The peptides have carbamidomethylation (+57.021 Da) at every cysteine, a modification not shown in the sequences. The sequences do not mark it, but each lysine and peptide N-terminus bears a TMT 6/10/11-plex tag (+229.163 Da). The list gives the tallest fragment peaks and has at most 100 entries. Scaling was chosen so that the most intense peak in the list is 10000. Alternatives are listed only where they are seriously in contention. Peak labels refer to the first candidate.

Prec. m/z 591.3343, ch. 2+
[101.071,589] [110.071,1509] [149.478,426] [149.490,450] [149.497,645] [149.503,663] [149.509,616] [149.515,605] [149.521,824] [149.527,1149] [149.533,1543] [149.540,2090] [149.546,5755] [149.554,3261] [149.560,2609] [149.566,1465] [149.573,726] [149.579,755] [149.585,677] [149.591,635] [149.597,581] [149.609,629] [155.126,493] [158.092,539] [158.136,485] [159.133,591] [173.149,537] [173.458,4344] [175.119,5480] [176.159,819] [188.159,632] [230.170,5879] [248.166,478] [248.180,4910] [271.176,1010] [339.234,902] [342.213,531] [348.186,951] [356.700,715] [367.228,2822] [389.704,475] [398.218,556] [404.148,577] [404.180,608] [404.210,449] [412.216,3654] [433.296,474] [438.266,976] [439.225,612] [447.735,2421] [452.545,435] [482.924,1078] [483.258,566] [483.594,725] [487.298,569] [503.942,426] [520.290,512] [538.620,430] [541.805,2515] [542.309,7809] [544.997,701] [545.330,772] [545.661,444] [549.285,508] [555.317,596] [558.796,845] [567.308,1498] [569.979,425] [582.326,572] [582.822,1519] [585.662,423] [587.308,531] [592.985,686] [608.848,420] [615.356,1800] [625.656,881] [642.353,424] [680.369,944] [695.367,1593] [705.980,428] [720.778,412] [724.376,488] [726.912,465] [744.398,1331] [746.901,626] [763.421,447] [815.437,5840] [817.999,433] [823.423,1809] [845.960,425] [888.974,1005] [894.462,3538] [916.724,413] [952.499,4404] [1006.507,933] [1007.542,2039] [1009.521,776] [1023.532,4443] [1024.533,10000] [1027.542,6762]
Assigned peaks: 175.12 [y1 +R], 487.30 [y4 +QAL], 615.36 [y5 +Q], 744.40 [y6 +E], 815.44 [y7 +A], 367.23 [b1 +H], 438.27 [b2 +A], 567.31 [b3 +E], 695.37 [b4 +Q], 348.19 [b4^2+], 823.42 [b5 +Q], 412.22 [b5^2+], 894.46 [b6 +A], 447.74 [b6^2+], 1007.54 [b7 +L], 158.09 [y1-17], 271.18 [y2-17], 342.21 [y3-17], 439.23 [b6-17^2+], 339.23 [a1], 582.33 [parent-18^2+], 582.82 [parent-17^2+], 101.07 [imm. Q], 110.07 [imm. H], 230.17 [whole tag]
Top hit: HAEQQALR (prob. 0.99)
Modified residues: only the fixed ones
Calculated mass: 1180.6516 Da
Precursor error: +2.1 ppm
Matched intensity: 34%
Backbone bonds with an ion: 7 of 7
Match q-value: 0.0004
Residues the ladder does not order: none

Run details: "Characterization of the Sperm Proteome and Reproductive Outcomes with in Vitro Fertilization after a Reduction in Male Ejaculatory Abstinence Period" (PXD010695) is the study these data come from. The origin of the sample is Homo sapiens. Sample conditions: material: sperm from semen; clinical group: normal. Cleavage enzyme: trypsin. Recorded with HCD fragmentation (instrument: Orbitrap Fusion).